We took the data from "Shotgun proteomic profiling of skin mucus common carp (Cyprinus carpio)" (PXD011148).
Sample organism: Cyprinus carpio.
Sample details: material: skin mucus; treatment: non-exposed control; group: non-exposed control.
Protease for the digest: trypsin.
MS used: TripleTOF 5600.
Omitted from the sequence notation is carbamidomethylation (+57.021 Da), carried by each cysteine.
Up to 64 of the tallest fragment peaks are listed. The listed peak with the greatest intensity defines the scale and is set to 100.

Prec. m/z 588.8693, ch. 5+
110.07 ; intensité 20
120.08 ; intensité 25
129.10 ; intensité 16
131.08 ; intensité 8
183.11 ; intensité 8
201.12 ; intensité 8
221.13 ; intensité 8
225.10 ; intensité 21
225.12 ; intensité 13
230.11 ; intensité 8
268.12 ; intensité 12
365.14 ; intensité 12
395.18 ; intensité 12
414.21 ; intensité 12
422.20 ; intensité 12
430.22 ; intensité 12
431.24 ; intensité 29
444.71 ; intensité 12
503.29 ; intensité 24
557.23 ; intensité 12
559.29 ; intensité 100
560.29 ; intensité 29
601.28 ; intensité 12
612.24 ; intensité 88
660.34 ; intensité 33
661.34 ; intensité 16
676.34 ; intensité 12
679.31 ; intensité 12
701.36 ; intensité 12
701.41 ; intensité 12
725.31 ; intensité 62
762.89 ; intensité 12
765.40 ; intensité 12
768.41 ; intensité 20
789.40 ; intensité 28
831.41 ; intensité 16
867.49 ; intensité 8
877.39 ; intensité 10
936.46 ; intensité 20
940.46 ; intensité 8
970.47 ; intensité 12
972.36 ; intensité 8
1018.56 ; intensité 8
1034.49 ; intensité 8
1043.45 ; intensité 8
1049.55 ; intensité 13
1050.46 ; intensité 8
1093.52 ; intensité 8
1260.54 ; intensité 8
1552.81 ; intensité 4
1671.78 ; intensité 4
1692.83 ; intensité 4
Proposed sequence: HSQGSDLLASEDHKHM[Oxidation]ESQFTGAQQR, probability 60%
Precursor neutral mass: 2939.310 Da
Interpreted peaks:
y5	559.29
b6	612.24
b7	725.31
y6	660.34
y3	431.24
y7-H2O	789.40
imm. F	120.08
b2	225.10
imm. H	110.07
y3-NH3	414.21
y18-NH3++	1043.45